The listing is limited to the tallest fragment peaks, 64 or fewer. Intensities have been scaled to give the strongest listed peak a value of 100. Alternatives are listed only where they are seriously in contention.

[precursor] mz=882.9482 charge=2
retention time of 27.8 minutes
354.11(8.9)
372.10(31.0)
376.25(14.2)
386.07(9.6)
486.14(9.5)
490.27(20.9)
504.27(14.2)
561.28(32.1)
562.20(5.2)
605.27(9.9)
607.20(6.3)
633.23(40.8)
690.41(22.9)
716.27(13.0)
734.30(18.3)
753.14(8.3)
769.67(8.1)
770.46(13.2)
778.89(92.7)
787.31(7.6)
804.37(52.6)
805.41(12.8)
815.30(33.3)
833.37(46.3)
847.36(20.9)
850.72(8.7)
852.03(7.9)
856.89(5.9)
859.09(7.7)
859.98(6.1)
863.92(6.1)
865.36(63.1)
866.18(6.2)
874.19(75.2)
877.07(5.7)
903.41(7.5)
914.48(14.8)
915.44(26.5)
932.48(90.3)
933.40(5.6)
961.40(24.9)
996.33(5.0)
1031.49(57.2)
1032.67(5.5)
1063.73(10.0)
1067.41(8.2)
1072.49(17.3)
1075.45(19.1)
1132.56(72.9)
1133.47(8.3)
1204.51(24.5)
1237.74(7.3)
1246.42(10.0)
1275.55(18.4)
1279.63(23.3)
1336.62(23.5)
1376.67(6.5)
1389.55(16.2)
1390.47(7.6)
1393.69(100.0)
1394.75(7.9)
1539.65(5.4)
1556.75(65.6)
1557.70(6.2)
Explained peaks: y1 (376.25) | y2 (490.27) | y3 (561.28) | y4 (690.41) | y5 (804.37) | y6 (932.48) | y7 (1031.49) | y8 (1132.56) | y9 (1279.63) | y10 (1336.62) | y11 (1393.69) | y12 (1556.75) | y12²⁺ (778.89) | y13²⁺ (847.36) | b3 (372.10) | b5 (486.14) | b6 (633.23) | b7 (734.30) | b8 (833.37) | b9 (961.40) | b10 (1075.45) | b11 (1204.51) | b12 (1275.55) | b13 (1389.55) | y5-NH3 (787.31) | y6-H2O (914.48) | y6-NH3 (915.44) | y11-NH3 (1376.67) | y12-NH3 (1539.65) | b3-H2O (354.11) | b7-H2O (716.27) | b8-H2O (815.30) | a6 (605.27) | prec-H2O²⁺ (874.19) | y3 M+1 (562.20) | y5 M+1 (805.41) | y7 M+1 (1032.67) | y8 M+1 (1133.47) | b13 M+1 (1390.47) | y11 M+1 (1394.75) | y12 M+1 (1557.70)
Sequence: AHYGGFTVQNEANK[+229.1629]
Confidence: 99%
Modified residues: a TMT 6/10/11-plex tag on K14; Chemical formula: C75[13C]4H118N21[15N]O24; Calculated monoisotopic mass: 1763.8794 Da; Precursor error: +1.4 ppm; Intensity explained: 83%; Bonds covered: 13 of 13; Protein match: Fibrinogen beta chain (FGB, P02675); Location: 354-367; Measured neutral mass: 1763.882 Da; Order taken from the database: none

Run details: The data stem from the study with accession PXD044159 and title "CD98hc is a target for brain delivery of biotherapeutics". The sample analysed here came from Homo sapiens. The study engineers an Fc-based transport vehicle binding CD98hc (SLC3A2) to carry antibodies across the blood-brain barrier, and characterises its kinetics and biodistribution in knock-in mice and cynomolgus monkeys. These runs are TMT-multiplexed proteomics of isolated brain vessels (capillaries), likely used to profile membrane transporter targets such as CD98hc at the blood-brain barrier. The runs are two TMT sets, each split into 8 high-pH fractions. Protease used: trypsin. Acquisition: CID on Orbitrap Fusion. Fragment tolerance: 0.5 m/z.